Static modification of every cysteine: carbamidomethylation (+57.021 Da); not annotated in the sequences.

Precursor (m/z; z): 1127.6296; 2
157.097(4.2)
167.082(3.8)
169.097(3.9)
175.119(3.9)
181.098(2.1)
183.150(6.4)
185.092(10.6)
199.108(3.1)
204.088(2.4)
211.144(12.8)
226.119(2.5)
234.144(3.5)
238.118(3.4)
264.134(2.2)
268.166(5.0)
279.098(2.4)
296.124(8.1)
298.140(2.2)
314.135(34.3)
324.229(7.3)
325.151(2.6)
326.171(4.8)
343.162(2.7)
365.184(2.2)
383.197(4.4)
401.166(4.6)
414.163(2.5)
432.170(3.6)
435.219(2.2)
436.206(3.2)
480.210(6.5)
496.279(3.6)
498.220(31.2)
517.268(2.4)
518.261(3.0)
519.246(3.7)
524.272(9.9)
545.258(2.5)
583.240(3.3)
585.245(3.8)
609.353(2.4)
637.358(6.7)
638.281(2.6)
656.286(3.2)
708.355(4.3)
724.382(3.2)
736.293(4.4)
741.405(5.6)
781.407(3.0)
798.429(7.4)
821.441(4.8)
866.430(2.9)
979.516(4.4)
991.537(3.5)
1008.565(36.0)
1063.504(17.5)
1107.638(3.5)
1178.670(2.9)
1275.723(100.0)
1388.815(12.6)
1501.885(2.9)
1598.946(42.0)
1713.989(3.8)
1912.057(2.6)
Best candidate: ASPSPTDPIIPAVPIGPPPAGFR
Estimated probability: 99%
Other possibilities: none found
Elemental formula: C105H164N26O29
Calculated mass: 2253.2158 Da
Mass error: +12.8 ppm
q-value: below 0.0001
From protein: pyruvate carboxylase (PC, A0ABI8ASF2)
Location: 585-607
Protein's organism: Felis catus
Order not shown by the fragments: A1-S4, P5-T6, P14-I15, P17-F22
Fragment annotation: 157.097 is SP-CO internal, 167.082 is SP-H2O internal, 169.097 is PA internal, 175.119 is y1, 181.098 is PT-H2O internal, 183.150 is PI-CO internal, 185.092 is SP internal, 199.108 is PT internal, 211.144 is PI internal, 226.119 is PAG internal, 238.118 is b3-H2O, 268.166 is PAV internal, 296.124 is PTD-H2O internal, 314.135 is PTD internal, 324.229 is PII internal, 325.151 is b4-H2O, 326.171 is DPI internal, 343.162 is b4, 401.166 is SPTD internal, 498.220 is PSPTD internal, 524.272 is PTDPI internal, 637.358 is PTDPII internal, 638.281 is b7-H2O, 656.286 is b7, 724.382 is y7-NH3, 741.405 is y7, 781.407 is y8-NH3, 798.429 is y8, 866.430 is b9, 979.516 is b10, 991.537 is y10-NH3, 1008.565 is y10, 1107.638 is y11, 1178.670 is y12, 1275.723 is y13, 1388.815 is y14, 1501.885 is y15, 1598.946 is y16, 1713.989 is y17, 1912.057 is y19

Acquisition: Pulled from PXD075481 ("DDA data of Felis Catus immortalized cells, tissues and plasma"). Material from Felis catus was analysed. The sample: material: brain tissue; health: healthy. Protease used: trypsin. Fragmentation by HCD; spectra measured on Q Exactive HF.